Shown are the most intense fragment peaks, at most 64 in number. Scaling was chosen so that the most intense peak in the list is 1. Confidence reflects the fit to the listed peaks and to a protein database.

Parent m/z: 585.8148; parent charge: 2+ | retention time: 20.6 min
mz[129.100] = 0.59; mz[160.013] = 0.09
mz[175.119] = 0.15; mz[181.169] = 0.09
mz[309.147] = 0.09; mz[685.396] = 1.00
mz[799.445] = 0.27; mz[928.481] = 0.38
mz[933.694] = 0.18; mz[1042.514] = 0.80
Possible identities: {"KNENPNVTVR": "99%"}
Bonds covered: 5 of 9 | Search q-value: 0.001 | Protein match: BIG2 domain-containing protein (HMPREF9195_00010, A0AA87TFW0) | Residues: 485-494 | Stretches of unproven order: P5-V9
Ions assigned: 175.119 [y1], 685.396 [y6], 799.445 [y7], 928.481 [y8], 1042.514 [y9]

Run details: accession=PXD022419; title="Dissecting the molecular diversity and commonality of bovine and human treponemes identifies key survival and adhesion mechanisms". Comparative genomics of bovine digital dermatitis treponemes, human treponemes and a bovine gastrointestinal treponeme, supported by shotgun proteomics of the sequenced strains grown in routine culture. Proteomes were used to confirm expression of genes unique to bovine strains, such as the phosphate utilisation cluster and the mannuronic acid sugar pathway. Sample conditions: material: cell pellet. Protease: trypsin. Tandem mass spectra were obtained on Q Exactive.